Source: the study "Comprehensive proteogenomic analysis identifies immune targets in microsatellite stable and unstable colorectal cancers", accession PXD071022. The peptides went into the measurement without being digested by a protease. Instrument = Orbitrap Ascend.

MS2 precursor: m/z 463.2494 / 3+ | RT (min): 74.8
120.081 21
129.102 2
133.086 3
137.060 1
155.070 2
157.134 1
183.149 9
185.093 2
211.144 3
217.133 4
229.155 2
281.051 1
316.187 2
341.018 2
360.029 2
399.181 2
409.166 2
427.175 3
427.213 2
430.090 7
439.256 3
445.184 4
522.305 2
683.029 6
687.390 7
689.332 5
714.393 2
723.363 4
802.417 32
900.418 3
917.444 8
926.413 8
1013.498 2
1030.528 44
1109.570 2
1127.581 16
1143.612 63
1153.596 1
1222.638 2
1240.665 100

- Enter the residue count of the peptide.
  The peptide has 11 residues.

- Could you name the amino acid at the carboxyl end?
  L/I = leucine or isoleucine.

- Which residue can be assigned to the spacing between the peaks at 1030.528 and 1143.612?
  Difference 113.084, in line with leucine or isoleucine (L/I) (residue mass 113.084).

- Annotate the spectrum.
  687.390 is y5; 802.417 is y6; 917.444 is y7; 1030.528 is y8; 1143.612 is y9; 1240.665 is y10; 900.418 is y7-NH3; 1013.498 is y8-NH3; 217.133 is a2; 183.149 is internal PI-CO; 211.144 is internal PI; 439.256 is internal PIID; 120.081 is immonium F

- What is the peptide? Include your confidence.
  FPIIDDRNREL
Assignment confidence: 99%

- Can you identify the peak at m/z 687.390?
  The ion observed at m/z 687.390 is y5. It represents the last 5 residues (RNREL), charge 1+.

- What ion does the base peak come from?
  Ion y10 is the peak at m/z 1240.665: the last 10 residues (PIIDDRNREL), charge 1+.